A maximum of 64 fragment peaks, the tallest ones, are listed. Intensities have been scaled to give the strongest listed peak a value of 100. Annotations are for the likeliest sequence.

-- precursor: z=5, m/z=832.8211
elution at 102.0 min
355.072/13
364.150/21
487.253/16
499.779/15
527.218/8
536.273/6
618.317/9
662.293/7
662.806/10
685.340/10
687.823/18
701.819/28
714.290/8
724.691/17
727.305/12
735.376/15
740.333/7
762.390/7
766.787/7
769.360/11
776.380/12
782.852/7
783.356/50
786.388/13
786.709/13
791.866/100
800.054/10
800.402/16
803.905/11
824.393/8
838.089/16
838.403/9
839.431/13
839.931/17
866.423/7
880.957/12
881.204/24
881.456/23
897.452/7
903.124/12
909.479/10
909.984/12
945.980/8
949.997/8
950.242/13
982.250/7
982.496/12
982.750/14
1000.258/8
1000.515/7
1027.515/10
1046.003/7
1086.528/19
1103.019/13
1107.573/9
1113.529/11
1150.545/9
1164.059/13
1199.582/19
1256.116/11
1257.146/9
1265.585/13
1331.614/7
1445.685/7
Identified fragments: 499.779 y9²⁺, 735.376 y13²⁺, 803.905 y14²⁺ +H, 536.273 y14³⁺, 839.431 y15²⁺ +A, 945.980 y17²⁺ +NV, 1027.515 y18²⁺ +Y, 685.340 y18³⁺, 1113.529 y20²⁺ +GD, 1164.059 y21²⁺ +T, 776.380 y21³⁺, 1199.582 y22²⁺ +A, 800.054 y22³⁺, 1256.116 y23²⁺ +L, 903.124 y25³⁺ +PV, 1107.573 y30³⁺, 364.150 b3 +YAE, 527.218 b4 +Y, 839.931 y15²⁺ 13C
Leading candidate: YAEYLAELDKEKPVLATGDYNVAHNEIDLANPASNRR [90%]
PTMs: none
Elemental formula: C182H283N51O61
Calculated mass: 4159.0611 Da
Precursor error: +1.9 ppm
Intensity explained: 26%
Bonds covered: 14 of 36
Protein: Exodeoxyribonuclease (exoA, P0A2X3)
Stretches of unproven order: Y1-E3, L5-E7, L8-K12, P13-V14, G18-D19, N21-V22, N25-D28, L29-R37

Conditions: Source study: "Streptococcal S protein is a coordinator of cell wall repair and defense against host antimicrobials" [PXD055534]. The sample derives from Streptococcus pneumoniae D39. Recorded for this sample: strain: D39; material: cell lysate; medium: C+Y medium; time: exponential phase (OD600 0.2); extract: GFP-Trap pull-down. The peptides come from proteins digested with trypsin. The instrument was Orbitrap Exploris 480.